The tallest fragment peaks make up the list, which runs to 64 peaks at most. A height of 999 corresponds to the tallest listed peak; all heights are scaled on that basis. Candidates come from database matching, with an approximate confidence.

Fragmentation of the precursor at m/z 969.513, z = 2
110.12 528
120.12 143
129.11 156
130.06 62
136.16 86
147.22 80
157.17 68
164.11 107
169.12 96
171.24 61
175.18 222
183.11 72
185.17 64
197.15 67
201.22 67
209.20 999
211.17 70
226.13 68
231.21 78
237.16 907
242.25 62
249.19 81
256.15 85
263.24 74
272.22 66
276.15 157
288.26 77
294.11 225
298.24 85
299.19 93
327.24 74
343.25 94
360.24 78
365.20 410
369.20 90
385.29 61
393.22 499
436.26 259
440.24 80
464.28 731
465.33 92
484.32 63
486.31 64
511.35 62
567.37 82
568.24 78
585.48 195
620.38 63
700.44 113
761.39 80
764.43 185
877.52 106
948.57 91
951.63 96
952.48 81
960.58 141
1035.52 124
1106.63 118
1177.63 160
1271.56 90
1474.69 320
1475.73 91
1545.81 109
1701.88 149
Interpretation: HVGVAPAEAASALGSFINAR
Chance of being right: 99%
Molecular formula: C85H136N26O26; Monoisotopic mass: 1937.0119 Da; Bond coverage: 13 of 19; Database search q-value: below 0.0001; Measured neutral mass: 1937.011 Da; Residues whose order the peaks leave open: H1-V2, P6-E8, G14-S15, F16-I17, N18-A19
Fragment assignments:
110.12 528 ?
120.12 143 immonium F
129.11 156 ?
130.06 62 ?
136.16 86 ?
147.22 80 ?
157.17 68 y1-H2O
164.11 107 ?
169.12 96 ?
171.24 61 ?
175.18 222 y1
183.11 72 ?
185.17 64 ?
197.15 67 ?
201.22 67 ?
209.20 999 a2
211.17 70 ?
226.13 68 ?
231.21 78 ?
237.16 907 b2
242.25 62 ?
249.19 81 ?
256.15 85 ?
263.24 74 ?
272.22 66 ?
276.15 157 b3-H2O
288.26 77 ?
294.11 225 b3
298.24 85 ?
299.19 93 ?
327.24 74 ?
343.25 94 y3-NH3
360.24 78 y3
365.20 410 a4
369.20 90 ?
385.29 61 ?
393.22 499 b4
436.26 259 a5
440.24 80 ?
464.28 731 b5
465.33 92 b5 iso1
484.32 63 ?
486.31 64 ?
511.35 62 ?
567.37 82 ?
568.24 78 ?
585.48 195 ?
620.38 63 y5
700.44 113 ?
761.39 80 b8
764.43 185 y7
877.52 106 y8
948.57 91 y9
951.63 96 ?
952.48 81 ?
960.58 141 precursor-H2O++
1035.52 124 y10
1106.63 118 y11
1177.63 160 y12
1271.56 90 ?
1474.69 320 y15
1475.73 91 y15 iso1
1545.81 109 y16
1701.88 149 y18

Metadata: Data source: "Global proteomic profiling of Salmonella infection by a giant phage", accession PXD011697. The biological source of the sample is Salmonella phage SPN3US. Experimental condition: material: cells; medium: M9CA medium with glucose. The digesting enzyme was trypsin. The measurements were made on Orbitrap Fusion Lumos. MS2 resolution: low (0.5 m/z tolerance).